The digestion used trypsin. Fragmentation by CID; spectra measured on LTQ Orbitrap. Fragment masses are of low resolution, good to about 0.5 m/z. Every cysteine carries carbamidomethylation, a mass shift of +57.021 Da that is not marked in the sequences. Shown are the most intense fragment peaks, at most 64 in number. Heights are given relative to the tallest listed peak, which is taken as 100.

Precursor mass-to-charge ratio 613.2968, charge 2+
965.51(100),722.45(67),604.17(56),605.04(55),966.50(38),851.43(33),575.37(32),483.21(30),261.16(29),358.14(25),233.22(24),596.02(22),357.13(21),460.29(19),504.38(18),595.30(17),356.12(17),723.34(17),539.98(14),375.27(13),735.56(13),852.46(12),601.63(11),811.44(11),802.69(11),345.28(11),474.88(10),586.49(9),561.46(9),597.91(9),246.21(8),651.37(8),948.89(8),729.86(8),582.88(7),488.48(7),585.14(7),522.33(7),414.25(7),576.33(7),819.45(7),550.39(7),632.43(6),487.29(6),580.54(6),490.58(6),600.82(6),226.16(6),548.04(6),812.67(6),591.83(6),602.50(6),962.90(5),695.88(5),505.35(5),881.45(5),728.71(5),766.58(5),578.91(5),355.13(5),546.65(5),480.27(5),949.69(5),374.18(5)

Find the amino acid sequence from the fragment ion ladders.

The precursor appears at m/z 613.2968 with charge 2+; its neutral mass is 1224.579 Da.

y series (read from the C-terminus; start 19.018, water plus a proton):
y2 246.21: +227.19 = possibly A + R, or K/Q + V, or L/I + N (order not shown)
y3 345.28: +99.07 = V
y4 460.29: +115.01 = D
y5 575.37: +115.08 = D
y6 722.45: +147.08 = F
y7 851.43: +128.98 = E
y8 965.51: +114.08 = N
Whole peptide (MH+) minus the last y ion: 260.08 = possibly E + M, or F + L/I, or L/I + M(+15.99), or P + Y (order not shown)

The b ions, taken from the N-terminus, build up from a proton (1.007):
b2 261.16: +260.15 = possibly E + M, or F + L/I, or L/I + M(+15.99), or P + Y (order not shown)
b3 375.27: +114.11 = N
b4 504.38: +129.11 = E
b5 651.37: +146.99 = F
b7 881.45: +230.08 = possibly D + D, or E + T, or M + V (order not shown)
Remainder from the last b ion to MH+ minus water: 326.13 = a gap consistent with Y + Y

Result: <gap 260.15>NEFDDV<gap 227.19>, incomplete where a mass is shown.

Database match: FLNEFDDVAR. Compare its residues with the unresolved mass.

- FL: calculated 260.152, observed 260.15
- AR: calculated 227.138, observed 227.19
The whole peptide comes to 1224.578 Da, against 1224.579 measured.

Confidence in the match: near certain, 99%
Peak labels: 246.21 -> y2; 345.28 -> y3; 460.29 -> y4; 575.37 -> y5; 722.45 -> y6; 851.43 -> y7; 965.51 -> y8; 483.21 -> y8^2; 539.98 -> y9^2; 261.16 -> b2; 375.27 -> b3; 504.38 -> b4; 651.37 -> b5; 881.45 -> b7; 358.14 -> b3-NH3; 487.29 -> b4-NH3; 233.22 -> a2; 604.17 -> precursor-H2O^2; 505.35 -> b4 isotope; 576.33 -> y5 isotope; 723.34 -> y6 isotope; 852.46 -> y7 isotope; 966.50 -> y8 isotope